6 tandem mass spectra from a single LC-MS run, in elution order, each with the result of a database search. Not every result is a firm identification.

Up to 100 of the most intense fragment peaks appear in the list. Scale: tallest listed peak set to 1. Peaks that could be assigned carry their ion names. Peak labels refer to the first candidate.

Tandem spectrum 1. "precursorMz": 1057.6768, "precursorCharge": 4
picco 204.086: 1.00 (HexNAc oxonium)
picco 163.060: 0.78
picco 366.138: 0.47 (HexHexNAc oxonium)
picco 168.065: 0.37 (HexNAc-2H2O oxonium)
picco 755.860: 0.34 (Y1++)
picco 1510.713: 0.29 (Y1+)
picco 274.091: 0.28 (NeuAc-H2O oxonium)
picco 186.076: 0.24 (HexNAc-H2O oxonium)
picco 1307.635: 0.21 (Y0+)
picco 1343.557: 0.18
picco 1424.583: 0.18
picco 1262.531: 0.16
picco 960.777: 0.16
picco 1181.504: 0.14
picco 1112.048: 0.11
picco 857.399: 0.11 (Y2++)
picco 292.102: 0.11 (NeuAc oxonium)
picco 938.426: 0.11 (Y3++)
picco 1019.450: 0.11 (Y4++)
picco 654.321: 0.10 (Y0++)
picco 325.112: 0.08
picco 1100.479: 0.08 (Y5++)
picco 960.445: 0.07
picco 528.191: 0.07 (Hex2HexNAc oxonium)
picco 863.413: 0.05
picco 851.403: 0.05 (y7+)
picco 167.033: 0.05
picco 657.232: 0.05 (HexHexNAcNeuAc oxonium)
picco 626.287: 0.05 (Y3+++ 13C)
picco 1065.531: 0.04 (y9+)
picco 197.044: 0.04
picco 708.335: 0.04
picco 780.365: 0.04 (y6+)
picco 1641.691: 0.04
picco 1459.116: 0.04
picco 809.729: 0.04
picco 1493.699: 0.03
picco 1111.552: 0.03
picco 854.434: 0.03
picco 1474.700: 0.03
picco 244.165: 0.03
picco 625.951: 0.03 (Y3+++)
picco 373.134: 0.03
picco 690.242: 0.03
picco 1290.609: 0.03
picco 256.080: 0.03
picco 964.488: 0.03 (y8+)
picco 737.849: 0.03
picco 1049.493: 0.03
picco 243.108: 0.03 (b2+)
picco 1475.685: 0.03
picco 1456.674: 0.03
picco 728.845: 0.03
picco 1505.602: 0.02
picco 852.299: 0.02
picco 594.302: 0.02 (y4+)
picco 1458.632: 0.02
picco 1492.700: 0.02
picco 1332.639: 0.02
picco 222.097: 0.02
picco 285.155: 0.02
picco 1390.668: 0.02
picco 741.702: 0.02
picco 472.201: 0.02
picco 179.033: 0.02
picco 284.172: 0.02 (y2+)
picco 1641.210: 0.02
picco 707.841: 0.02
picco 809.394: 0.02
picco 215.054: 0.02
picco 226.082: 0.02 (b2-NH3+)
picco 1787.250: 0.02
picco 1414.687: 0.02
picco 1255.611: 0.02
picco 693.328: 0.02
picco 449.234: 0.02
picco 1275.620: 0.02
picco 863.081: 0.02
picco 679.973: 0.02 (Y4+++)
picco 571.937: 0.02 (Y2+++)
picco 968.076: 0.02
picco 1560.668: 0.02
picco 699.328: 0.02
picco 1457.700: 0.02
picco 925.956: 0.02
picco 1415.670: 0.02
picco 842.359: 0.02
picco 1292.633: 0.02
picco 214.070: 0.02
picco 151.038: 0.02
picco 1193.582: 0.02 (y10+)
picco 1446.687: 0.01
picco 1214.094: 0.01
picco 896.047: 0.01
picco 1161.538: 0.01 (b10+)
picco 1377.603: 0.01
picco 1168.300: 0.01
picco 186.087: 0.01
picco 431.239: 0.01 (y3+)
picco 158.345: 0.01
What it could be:
#1 NQTLAGEYFHK plus an N-glycan near 2920 Da; its composition is open: 90%

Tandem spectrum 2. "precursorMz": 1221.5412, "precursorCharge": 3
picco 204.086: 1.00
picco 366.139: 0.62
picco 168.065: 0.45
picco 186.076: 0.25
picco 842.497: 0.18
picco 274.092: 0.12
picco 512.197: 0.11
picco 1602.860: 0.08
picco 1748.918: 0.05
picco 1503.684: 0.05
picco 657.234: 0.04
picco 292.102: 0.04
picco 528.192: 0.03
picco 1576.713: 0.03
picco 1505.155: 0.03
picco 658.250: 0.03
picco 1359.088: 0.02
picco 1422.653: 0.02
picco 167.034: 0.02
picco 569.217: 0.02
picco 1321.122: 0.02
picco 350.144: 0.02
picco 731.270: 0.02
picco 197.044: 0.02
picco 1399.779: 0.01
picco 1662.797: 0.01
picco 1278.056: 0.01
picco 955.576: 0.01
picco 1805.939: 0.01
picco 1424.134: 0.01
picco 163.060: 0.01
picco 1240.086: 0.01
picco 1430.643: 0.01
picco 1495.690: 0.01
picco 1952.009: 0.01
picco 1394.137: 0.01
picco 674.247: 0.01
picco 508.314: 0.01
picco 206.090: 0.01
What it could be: no confident match

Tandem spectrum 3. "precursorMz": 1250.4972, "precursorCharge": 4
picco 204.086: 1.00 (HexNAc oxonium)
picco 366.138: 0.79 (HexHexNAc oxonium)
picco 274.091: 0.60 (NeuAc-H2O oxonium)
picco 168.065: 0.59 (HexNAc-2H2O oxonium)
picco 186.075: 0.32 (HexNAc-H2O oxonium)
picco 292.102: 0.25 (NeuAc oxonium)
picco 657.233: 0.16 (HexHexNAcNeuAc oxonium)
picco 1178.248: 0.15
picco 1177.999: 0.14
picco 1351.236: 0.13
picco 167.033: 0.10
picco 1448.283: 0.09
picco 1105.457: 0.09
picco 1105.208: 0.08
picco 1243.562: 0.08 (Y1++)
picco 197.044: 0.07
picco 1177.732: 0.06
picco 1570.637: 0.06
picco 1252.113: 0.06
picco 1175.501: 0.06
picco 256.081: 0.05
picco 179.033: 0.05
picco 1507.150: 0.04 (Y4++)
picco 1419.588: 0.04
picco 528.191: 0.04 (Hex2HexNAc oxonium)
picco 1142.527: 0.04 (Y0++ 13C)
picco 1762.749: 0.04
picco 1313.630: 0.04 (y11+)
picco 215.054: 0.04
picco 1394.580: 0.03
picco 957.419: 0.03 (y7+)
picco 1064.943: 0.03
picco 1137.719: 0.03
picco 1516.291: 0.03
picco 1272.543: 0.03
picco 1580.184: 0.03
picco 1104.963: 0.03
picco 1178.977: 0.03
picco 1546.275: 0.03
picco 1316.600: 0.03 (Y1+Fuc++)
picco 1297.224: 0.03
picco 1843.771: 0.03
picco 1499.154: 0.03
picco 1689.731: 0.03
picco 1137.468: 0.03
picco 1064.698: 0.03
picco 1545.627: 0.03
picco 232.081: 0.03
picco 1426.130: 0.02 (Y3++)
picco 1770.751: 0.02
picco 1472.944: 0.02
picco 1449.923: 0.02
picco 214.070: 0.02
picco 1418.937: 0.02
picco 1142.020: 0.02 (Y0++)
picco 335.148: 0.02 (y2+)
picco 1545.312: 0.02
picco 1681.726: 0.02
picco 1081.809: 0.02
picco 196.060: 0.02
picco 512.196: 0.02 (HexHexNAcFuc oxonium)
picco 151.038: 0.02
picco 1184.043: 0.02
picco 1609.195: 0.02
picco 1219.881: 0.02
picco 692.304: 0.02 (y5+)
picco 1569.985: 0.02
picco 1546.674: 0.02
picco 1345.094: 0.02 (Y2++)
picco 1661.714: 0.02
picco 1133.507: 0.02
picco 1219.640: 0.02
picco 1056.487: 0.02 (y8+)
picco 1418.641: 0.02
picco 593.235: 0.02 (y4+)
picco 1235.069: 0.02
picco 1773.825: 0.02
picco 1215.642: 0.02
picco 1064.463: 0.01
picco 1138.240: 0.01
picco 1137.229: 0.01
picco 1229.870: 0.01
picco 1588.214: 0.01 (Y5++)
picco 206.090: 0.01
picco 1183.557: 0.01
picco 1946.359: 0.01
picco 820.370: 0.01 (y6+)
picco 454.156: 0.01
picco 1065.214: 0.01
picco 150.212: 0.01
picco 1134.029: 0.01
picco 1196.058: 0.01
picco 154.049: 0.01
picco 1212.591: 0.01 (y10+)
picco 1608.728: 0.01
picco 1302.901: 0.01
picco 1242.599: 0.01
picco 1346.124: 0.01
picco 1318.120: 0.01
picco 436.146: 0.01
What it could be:
#1 WPAEKENDTGVVHQVEEC(+57.02)R, glycosylated (about 2716 Da of glycan, composition uncertain): 90%

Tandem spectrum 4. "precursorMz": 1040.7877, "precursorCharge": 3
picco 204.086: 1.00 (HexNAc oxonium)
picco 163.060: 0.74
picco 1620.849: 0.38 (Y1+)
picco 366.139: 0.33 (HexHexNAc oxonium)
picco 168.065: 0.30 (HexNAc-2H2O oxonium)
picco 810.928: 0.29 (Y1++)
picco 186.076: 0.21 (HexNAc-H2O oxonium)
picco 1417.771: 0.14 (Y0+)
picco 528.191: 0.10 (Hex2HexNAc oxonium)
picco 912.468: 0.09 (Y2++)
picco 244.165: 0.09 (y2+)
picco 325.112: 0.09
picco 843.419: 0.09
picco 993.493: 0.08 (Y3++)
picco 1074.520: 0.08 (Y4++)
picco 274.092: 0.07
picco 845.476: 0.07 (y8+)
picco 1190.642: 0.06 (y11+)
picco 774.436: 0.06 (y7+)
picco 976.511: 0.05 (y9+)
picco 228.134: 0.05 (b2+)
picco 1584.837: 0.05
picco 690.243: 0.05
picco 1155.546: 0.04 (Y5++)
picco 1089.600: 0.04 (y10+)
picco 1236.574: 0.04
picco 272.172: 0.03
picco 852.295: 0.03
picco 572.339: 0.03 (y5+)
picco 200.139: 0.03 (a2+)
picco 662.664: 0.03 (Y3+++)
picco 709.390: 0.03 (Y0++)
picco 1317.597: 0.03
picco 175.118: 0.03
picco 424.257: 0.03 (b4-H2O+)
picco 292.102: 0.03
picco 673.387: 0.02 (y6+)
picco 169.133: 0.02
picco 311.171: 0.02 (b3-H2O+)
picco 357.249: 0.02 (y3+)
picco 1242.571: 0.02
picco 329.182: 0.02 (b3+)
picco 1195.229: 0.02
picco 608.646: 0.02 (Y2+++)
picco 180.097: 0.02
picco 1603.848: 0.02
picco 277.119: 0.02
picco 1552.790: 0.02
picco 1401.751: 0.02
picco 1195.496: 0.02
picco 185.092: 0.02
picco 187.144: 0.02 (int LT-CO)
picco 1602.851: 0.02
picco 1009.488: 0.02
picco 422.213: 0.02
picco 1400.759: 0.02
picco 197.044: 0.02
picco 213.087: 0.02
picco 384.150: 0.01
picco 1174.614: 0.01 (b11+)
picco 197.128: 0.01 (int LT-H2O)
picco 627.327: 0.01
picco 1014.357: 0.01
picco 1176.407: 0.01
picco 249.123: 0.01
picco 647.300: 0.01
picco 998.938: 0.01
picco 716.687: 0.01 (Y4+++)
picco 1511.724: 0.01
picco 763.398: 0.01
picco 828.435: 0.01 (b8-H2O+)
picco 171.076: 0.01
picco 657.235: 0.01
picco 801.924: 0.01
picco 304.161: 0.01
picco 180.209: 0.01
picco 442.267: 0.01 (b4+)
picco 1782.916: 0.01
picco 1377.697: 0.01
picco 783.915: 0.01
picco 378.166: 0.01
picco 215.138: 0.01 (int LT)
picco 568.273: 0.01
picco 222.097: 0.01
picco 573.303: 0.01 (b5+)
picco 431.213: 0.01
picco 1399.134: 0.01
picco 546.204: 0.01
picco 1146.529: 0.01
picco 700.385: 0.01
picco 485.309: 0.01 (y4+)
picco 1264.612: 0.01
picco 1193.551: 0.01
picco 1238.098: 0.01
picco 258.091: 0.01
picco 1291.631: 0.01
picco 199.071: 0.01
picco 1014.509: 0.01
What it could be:
#1 NLTLMATTSQLPK carrying about 1703 Da of N-glycan of unsettled composition: 90%

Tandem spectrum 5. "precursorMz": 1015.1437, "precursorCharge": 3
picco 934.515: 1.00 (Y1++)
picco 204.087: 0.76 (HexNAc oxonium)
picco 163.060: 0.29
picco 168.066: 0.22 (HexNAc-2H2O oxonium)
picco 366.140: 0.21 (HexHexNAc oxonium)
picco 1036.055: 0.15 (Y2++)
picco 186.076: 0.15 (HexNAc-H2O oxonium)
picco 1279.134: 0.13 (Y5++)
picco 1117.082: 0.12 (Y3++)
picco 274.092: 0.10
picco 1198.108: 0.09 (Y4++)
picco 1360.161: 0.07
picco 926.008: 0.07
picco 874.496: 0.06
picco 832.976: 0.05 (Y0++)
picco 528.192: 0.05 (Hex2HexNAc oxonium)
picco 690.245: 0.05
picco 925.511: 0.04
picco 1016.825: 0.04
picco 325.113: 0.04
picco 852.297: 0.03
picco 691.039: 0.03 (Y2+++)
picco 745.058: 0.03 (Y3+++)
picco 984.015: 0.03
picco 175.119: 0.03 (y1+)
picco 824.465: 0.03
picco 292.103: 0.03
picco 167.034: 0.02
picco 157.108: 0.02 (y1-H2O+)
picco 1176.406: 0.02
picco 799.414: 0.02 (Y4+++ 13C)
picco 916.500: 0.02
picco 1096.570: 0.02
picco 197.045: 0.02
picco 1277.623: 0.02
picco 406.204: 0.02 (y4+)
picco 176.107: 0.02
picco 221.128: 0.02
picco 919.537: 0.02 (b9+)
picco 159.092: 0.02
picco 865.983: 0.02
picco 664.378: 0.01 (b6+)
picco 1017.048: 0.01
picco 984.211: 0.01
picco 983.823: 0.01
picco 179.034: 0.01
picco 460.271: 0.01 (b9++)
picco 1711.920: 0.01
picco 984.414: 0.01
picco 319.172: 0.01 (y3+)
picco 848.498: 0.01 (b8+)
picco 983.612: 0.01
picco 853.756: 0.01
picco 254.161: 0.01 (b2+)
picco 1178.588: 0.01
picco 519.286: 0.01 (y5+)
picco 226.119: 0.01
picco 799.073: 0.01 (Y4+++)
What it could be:
#1 RPPLAELAALNLSGSR plus an N-glycan near 1378 Da; its composition is open: 90%

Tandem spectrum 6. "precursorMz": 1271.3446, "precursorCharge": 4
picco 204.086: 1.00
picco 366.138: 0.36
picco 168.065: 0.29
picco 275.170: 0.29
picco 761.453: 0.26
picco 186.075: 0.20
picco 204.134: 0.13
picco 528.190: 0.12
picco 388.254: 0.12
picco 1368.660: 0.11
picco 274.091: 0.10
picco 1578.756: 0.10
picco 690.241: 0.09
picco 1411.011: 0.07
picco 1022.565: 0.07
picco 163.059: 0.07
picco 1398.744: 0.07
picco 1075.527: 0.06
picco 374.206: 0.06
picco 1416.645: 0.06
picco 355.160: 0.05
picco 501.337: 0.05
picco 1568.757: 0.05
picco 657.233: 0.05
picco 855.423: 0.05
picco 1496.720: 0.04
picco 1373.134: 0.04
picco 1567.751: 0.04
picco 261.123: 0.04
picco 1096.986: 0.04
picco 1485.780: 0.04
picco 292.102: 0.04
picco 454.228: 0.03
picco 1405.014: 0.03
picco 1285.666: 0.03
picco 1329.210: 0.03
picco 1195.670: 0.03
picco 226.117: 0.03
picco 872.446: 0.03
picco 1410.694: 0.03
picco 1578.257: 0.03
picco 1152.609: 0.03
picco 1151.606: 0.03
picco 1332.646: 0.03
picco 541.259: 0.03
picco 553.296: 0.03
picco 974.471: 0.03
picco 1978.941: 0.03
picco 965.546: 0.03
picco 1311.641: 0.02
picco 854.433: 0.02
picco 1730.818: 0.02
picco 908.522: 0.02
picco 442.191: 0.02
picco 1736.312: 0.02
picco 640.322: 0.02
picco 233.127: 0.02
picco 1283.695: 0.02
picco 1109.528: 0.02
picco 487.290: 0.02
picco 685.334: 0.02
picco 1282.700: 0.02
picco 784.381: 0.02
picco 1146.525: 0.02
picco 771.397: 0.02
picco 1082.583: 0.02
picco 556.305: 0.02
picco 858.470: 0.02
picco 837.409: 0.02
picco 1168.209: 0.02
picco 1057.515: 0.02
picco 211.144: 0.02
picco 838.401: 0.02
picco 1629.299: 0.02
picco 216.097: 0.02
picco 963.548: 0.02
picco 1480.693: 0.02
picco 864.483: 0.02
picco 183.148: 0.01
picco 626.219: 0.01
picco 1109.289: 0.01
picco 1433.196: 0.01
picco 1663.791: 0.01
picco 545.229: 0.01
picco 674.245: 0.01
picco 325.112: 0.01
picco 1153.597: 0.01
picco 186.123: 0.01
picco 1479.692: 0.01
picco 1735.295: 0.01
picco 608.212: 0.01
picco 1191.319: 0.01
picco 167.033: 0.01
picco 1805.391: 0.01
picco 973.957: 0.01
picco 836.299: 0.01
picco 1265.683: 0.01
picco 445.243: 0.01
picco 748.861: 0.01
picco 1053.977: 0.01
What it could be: no reliable match

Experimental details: Tissue samples come in paired C and N pieces from nine donors (G2–G10), possibly cancer and adjacent normal tissue. Plasma and RB samples were processed in triplicate with additional pretreatment variants (SMSC, RPR). Peptides were generated by digestion with trypsin. Note that fragmentation was by HCD.